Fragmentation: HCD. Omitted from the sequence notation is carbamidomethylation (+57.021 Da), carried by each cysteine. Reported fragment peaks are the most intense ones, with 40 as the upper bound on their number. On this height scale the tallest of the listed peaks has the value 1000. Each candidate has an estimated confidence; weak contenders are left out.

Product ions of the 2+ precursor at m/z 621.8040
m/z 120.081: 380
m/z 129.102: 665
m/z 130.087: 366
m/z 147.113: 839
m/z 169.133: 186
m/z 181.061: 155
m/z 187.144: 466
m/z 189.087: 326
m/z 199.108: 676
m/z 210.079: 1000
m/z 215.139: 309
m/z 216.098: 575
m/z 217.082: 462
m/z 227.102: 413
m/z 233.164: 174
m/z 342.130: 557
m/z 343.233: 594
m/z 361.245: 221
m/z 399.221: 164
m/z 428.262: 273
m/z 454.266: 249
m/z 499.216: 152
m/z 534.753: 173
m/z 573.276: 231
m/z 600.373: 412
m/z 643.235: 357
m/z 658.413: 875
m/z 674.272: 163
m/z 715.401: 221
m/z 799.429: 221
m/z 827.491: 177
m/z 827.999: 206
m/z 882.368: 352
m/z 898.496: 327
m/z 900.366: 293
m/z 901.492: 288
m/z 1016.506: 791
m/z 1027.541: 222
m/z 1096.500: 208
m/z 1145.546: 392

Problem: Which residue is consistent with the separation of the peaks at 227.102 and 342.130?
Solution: The observed gap, 115.028, agrees with the residue mass of aspartate (D), 115.027.

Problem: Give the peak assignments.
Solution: 147.113 = y1 +K; 343.233 = y3 +PV; 600.373 = y5 +KQ[Deamidated]; 715.401 = y6 +D; 1016.506 = y8 +DW; 1145.546 = y9 +E; 573.276 = y9²⁺; 227.102 = b2 +PE; 342.130 = b3 +D; 643.235 = b5 +WD; 900.366 = b7 +KQ[Deamidated]; 499.216 = b8²⁺ +P; 1096.500 = b9 +V; 129.102 = y1-H2O; 130.087 = y1-NH3; 454.266 = y4-H2O; 882.368 = b7-H2O; 199.108 = a2

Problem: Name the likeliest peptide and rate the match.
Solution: PEDWDKQ[Deamidated]PVK
Match confidence: 0.99

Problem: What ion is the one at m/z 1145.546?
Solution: m/z 1145.546 = y9; the last 9 residues (EDWDKQPVK), charge 1+.